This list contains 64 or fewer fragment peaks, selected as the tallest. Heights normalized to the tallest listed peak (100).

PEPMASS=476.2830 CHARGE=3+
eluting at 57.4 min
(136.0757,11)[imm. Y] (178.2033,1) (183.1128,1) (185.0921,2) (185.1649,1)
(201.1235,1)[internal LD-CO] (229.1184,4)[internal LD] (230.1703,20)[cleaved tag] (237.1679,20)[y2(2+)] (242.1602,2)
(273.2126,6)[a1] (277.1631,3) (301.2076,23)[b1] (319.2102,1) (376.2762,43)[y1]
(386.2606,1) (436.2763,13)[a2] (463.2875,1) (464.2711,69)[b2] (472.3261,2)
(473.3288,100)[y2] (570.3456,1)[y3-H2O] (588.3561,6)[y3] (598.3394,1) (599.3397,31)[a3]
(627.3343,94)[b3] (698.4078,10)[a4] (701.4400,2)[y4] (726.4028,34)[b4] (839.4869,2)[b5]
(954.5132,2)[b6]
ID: [+229.1629]-AYYVLDPK[+229.1629]
Confidence: near certain, 99%
Lower-ranked matches: nothing close
Modified residues: a TMT 6/10/11-plex tag on the N-terminus and a TMT 6/10/11-plex tag on K8 | Calculated monoisotopic mass: 1425.8273 Da | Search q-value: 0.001 | Precursor neutral mass: 1425.827 Da | Specificity: one end was not made by the enzyme | Order not shown by the fragments: none

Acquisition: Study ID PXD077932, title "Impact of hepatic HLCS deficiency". The sample was taken from Mus musculus. Cleavage enzyme: trypsin. Mass spectrometer: Orbitrap Fusion Lumos. Fragmentation method: HCD.